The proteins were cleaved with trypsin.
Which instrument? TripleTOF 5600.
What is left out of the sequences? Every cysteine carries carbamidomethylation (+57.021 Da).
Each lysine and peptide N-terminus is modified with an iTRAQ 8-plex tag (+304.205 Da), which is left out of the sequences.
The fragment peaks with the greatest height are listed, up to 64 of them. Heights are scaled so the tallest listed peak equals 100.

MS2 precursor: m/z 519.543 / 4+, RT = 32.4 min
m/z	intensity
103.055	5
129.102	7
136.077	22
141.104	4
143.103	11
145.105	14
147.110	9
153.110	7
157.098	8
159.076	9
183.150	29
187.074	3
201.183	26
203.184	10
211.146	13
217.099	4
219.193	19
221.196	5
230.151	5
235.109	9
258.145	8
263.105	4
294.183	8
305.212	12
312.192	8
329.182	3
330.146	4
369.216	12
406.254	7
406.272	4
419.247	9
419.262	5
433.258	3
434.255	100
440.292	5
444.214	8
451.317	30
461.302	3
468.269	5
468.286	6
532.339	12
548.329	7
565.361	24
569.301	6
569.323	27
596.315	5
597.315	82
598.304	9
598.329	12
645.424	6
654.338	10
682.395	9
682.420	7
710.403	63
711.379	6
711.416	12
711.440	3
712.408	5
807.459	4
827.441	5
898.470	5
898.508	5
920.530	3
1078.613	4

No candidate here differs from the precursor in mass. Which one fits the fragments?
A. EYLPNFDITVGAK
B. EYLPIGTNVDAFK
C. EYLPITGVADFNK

C. Count of matched b and y ions: 5 for A, 7 for B and 10 for C.

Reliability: confident
Explained peaks:
129.102 → internal-GV-CO
136.077 → immonium Y
157.098 → internal-GV
159.076 → internal-TG
183.150 → internal-LP-CO
211.146 → internal-LP
258.145 → internal-TGV
294.183 → internal-PIT-H2O
305.212 → whole tag
312.192 → internal-PIT
329.182 → internal-TGVA
369.216 → internal-PITG
406.254 → a1
434.255 → b1
451.317 → y1
548.329 → y2-NH3
565.361 → y2
569.323 → a2
597.315 → b2
682.395 → a3
710.403 → b3
807.459 → b4
827.441 → y4
898.508 → y5
920.530 → b5
1078.613 → b7